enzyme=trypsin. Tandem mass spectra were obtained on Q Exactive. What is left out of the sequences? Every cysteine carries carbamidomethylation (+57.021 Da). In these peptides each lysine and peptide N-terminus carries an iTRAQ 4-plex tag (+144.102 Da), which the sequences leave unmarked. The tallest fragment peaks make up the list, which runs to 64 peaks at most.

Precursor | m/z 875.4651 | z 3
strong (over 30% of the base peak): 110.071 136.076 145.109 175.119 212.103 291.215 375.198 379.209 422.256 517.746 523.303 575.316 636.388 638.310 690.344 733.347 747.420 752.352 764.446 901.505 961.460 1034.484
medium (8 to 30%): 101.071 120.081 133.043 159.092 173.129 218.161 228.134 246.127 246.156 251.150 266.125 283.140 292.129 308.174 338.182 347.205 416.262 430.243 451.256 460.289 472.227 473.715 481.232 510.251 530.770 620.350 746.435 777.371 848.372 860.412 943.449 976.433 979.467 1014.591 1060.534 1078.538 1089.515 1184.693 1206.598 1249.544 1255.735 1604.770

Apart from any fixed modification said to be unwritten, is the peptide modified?
The answer is yes: deamidation on N5.

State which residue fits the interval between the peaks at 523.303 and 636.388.
The interval measures 113.085 and matches leucine or isoleucine (L/I), residue mass 113.084.

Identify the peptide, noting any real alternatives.
TTLDN(deam)STTVQYAGLLHQLTMK
ID confidence: confident
Other possibilities: nothing close

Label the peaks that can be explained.
291.22  y1 +K
422.26  y2 +M
523.30  y3 +T
636.39  y4 +L
764.45  y5 +Q
901.51  y6 +H
451.26  y6²⁺
1014.59  y7 +L
1184.69  y9 +GL
1255.74  y10 +A
246.16  b1 +T
347.21  b2 +T
460.29  b3 +L
575.32  b4 +D
690.34  b5 +N(deam)
777.37  b6 +S
979.47  b8 +TT
1078.54  b9 +V
1206.60  b10 +Q
746.44  y5-H2O
747.42  y5-NH3
860.41  b7-H2O
961.46  b8-H2O
1060.53  b9-H2O
218.16  a1
228.13  int(VQ)
251.15  int(LH)
266.13  int(HQ)
292.13  int(QY)
379.21  int(LHQ)
101.07  imm. Q
110.07  imm. H
136.08  imm. Y
145.11  tag ion

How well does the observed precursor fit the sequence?
Using the theoretical m/z of 875.4663, one obtains an error of -1.4 ppm.

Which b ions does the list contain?
b1, b2, b3, b4, b5, b6, b8, b9 and b10.

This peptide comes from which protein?
Dynein light chain roadblock-type 2 (Dynlrb2, Q9DAJ5), residues 32 to 52.

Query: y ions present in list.
y1, y2, y3, y4, y5, y6, y7, y9 and y10.